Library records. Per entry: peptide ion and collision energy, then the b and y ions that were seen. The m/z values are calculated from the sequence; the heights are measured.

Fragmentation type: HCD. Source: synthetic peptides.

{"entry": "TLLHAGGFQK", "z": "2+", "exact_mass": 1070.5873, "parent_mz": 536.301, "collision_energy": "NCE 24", "mz_array": [147.113, 215.139, 275.171, 328.223, 372.693, 422.240, 429.235, 463.248, 465.282, 479.261, 485.777, 593.341, 607.320, 650.362, 744.379, 797.430, 857.463, 925.489], "intensity_array": [15, 51, 4, 10, 56, 2, 100, 3, 20, 3, 12, 3, 47, 3, 53, 10, 33, 17], "label": ["y1", "b2", "y2", "b3", "y7++", "y3", "y8++", "b9++", "b4", "y4", "y9++", "b6", "y6", "b7", "y7", "b8", "y8", "b9"]}

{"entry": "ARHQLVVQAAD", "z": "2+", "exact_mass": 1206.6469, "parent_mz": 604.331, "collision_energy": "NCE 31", "mz_array": [134.045, 205.082, 276.119, 303.677, 353.211, 365.204, 402.746, 404.178, 466.775, 493.263, 502.293, 503.246, 537.812, 606.347, 705.415, 804.484, 932.542, 1003.580], "intensity_array": [6, 13, 7, 19, 31, 3, 27, 7, 100, 7, 83, 5, 14, 17, 35, 40, 18, 10], "label": ["y1", "y2", "y3", "b5++", "b6++", "b3", "b7++", "y4", "b8++", "b4", "b9++", "y5", "b10++", "b5", "b6", "b7", "b8", "b9"]}

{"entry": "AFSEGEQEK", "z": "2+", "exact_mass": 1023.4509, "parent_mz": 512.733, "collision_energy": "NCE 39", "mz_array": [147.113, 219.113, 276.155, 404.214, 590.278, 719.321, 806.353], "intensity_array": [100, 38, 42, 36, 47, 10, 76], "label": ["y1", "b2", "y2", "y3", "y5", "y6", "y7"]}

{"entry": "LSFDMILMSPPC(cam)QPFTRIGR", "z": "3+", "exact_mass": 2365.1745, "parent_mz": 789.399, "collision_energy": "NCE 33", "mz_array": [175.119, 201.123, 463.219, 487.780, 594.259, 616.322, 664.848, 707.343, 708.364, 773.885, 820.427, 830.427, 846.494, 886.969, 952.489, 1010.002, 1083.536, 1127.052, 1231.636], "intensity_array": [8, 14, 9, 2, 11, 8, 64, 6, 52, 68, 1, 100, 2, 42, 19, 19, 8, 9, 2], "label": ["y1", "b2", "b4", "y8++", "b5", "y10++", "y11++", "b6", "y12++", "y13++", "b7", "y14++", "y7", "y15++", "y16++", "y17++", "y18++", "y19++", "y10"]}